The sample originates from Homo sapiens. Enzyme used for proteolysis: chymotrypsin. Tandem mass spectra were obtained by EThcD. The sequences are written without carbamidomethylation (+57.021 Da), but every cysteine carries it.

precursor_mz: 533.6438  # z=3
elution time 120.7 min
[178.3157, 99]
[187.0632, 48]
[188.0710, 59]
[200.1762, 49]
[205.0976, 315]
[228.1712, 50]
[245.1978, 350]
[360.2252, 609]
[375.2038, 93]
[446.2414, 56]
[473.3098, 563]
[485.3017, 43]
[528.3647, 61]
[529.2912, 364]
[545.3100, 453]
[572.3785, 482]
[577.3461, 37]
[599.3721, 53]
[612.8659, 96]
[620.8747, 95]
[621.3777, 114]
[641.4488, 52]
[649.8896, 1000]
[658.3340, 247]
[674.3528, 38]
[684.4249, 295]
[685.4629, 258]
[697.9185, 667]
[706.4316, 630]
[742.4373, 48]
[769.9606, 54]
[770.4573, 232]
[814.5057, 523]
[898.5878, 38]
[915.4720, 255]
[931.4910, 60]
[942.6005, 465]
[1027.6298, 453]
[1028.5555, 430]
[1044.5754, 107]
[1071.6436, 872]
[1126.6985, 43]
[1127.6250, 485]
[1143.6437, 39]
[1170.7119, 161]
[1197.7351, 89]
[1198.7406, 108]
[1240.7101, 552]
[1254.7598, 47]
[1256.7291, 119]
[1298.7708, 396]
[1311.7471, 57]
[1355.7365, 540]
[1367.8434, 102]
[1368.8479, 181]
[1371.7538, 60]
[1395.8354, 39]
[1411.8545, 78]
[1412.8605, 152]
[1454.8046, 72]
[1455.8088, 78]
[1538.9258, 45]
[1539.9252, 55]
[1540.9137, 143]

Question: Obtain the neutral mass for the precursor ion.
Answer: 1597.910 Da, the result of (m/z minus 1.00728) times 3.

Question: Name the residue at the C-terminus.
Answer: Tryptophan, written W.

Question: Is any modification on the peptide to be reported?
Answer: None.

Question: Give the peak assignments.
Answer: 205.0976 = y1, 375.2038 = y3, 446.2414 = y4, 545.3100 = y5, 674.3528 = y6, 931.4910 = y8, 1044.5754 = y9, 1143.6437 = y10, 1256.7291 = y11, 1371.7538 = y12, 529.2912 = z5, 658.3340 = z6, 915.4720 = z8, 1028.5555 = z9, 1127.6250 = z10, 1240.7101 = z11, 1355.7365 = z12, 1454.8046 = z13, 228.1712 = b2, 577.3461 = b10++, 612.8659 = b11++, 697.9185 = b13++, 245.1978 = c2, 360.2252 = c3, 473.3098 = c4, 572.3785 = c5, 685.4629 = c6, 814.5057 = c7, 942.6005 = c8, 1071.6436 = c9, 1170.7119 = c10, 621.3777 = c11++, 1298.7708 = c12, 649.8896 = c12++, 1411.8545 = c13, 706.4316 = c13++, 1455.8088 = z13+H, 200.1762 = a2

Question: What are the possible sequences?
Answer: KVDLVLEKEVAGLW [0.99]

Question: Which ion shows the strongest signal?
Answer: m/z 649.8896 is assigned as c12++, that is, the first 12 residues (KVDLVLEKEVAG), charge 2+.

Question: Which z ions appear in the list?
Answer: z5, z6, z8, z9, z10, z11, z12 and z13.